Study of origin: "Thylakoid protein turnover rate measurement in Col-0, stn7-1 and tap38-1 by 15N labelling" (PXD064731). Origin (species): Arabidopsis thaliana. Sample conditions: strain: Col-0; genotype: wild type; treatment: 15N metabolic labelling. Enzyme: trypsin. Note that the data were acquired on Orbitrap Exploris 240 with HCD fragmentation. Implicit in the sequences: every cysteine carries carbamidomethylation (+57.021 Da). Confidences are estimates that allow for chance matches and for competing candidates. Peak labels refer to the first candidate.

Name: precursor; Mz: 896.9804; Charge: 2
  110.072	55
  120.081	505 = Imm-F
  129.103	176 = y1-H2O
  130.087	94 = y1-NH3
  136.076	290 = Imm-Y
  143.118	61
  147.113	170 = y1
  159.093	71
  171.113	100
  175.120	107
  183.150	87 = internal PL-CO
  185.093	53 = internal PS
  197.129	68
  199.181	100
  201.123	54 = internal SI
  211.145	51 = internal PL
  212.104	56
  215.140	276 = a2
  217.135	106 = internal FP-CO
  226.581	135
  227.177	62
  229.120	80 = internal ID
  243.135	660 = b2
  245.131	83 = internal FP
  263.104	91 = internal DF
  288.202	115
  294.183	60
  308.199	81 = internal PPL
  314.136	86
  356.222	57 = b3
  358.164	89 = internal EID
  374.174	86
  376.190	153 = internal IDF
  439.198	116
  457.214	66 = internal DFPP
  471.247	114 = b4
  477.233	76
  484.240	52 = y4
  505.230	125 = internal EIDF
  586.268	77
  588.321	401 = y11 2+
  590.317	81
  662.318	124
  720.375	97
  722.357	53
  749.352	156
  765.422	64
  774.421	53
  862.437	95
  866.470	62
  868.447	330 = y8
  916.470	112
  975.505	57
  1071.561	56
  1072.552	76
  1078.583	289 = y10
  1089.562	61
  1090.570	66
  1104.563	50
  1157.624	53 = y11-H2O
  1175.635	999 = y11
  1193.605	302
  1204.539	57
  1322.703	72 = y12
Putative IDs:
  LEIDFPPLPSSISSYK, probability 0.99
Formula: C84H129N17O26; Intensity explained: 65%; Observed mass: 1791.946 Da; Residues the ladder does not order: L1-E2, P7-L8, P9-I12, S13-Y15